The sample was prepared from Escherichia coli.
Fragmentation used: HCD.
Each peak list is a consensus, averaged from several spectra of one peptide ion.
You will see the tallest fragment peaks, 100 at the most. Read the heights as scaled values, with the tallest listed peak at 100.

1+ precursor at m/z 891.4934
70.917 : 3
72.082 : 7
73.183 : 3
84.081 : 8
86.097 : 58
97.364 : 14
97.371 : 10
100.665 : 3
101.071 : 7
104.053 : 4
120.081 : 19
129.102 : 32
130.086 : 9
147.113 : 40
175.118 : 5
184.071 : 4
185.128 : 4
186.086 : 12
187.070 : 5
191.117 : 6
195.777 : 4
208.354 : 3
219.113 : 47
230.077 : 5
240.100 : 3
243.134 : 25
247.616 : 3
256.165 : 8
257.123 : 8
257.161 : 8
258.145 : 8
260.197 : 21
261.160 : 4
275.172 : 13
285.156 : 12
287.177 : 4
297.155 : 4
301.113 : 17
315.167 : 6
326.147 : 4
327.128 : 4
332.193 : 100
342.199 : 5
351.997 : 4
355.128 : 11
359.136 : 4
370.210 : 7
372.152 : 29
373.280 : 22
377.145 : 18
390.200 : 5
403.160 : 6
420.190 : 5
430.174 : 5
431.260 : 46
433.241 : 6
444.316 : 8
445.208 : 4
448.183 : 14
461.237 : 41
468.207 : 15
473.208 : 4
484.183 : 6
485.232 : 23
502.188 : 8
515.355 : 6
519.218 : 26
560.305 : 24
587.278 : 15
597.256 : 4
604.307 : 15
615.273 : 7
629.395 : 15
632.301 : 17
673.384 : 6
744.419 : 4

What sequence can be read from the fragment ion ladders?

At charge 1+, a precursor m/z of 891.4934 gives a neutral mass of 890.486 Da.

From the C-terminus, the y series, with water plus one proton (19.018) as its origin:
y1 147.113: +128.095 = K
y2 260.197: +113.084 = L/I
y3 373.280: +113.083 = L/I
y4 444.316: +71.036 = A
y5 515.355: +71.039 = A
y6 629.395: +114.040 = N
y7 744.419: +115.024 = a gap consistent with D
Remainder from the last y ion to MH+: 147.07 = F

b ladder from the N-terminus, baseline proton = 1.007:
b 377.145: +376.138 = an unassigned stretch
b 448.183: +71.038 = A
b 519.218: +71.035 = A
b 632.301: +113.083 = L/I
Delta (MH+ - H2O - last b): 241.18 = a mass that would fit K + L/I

Combined: F<gap 115.024>NAALLK. These steps give only the mass of each gap. Leu and Ile weigh the same, so both are written L.

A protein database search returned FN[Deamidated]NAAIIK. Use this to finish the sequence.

115.024 Da is N[Deamidated], whose residues add up to 115.027.
Peptide mass: 890.486 Da (calculated).

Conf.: very high
Peak annotations:
| m/z | ion |
|---|---|
| 84.08 | imm K-NH3 |
| 86.10 | imm L/I |
| 120.08 | imm F |
| 129.10 | y(1)-H2O |
| 147.11 | y(1) |
| 256.17 | internal AAI |
| 257.12 | internal NAA |
| 260.20 | y(2) |
| 301.11 | internal N[Deamidated]NA |
| 370.21 | internal NAAI |
| 372.15 | internal N[Deamidated]NAA |
| 373.28 | y(3) |
| 377.15 | b(3) |
| 420.19 | a(4) |
| 430.17 | b(4)-H2O |
| 444.32 | y(4) |
| 448.18 | b(4) |
| 502.19 | b(5)-NH3 |
| 515.36 | y(5) |
| 519.22 | b(5) |
| 604.31 | a(6) |
| 615.27 | b(6)-NH3 |
| 629.40 | y(6) |
| 632.30 | b(6) |
| 744.42 | y(7) |